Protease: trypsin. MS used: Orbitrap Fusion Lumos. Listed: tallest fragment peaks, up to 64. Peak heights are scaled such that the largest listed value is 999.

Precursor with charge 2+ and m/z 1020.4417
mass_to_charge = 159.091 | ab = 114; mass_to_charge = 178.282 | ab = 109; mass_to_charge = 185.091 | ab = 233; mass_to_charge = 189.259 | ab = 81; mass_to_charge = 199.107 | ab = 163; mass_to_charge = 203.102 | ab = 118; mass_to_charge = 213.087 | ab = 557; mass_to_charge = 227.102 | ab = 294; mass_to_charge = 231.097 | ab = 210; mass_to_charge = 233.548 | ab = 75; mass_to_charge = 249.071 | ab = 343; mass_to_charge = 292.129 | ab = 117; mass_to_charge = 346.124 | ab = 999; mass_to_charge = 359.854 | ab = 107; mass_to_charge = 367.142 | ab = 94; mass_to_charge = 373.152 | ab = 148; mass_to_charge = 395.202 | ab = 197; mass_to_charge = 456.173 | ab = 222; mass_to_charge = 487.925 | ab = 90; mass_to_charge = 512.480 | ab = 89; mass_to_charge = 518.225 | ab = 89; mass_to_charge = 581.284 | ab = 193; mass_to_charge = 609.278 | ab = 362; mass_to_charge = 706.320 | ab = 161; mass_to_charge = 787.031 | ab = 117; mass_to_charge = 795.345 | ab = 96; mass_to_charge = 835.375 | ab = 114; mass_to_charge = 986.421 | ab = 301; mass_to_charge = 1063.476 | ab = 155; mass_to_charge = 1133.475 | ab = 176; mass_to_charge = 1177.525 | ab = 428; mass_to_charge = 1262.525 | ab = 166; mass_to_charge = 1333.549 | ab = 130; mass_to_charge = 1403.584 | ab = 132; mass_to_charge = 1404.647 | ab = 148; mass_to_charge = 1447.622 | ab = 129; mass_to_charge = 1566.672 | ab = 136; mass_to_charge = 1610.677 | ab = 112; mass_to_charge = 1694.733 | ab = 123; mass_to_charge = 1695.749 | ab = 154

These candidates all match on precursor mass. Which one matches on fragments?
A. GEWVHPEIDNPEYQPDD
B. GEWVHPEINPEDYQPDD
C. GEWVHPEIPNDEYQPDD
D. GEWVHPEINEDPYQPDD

Candidate A: GEWVHPEIDNPEYQPDD.

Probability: 0.90
Peak identities: 159.091: imm W | 185.091: int PD-CO | 199.107: int PE-CO | 213.087: int PD | 227.102: int PE | 249.071: y2 | 292.129: int YQ | 346.124: y3 | 373.152: b3 | 456.173: y4-H2O | 518.225: int PEYQ | 581.284: a5 | 609.278: b5 | 706.320: b6 | 835.375: b7 | 1063.476: b9 | 1177.525: b10 | 1566.672: b13 | 1694.733: b14 | 1695.749: b14 iso1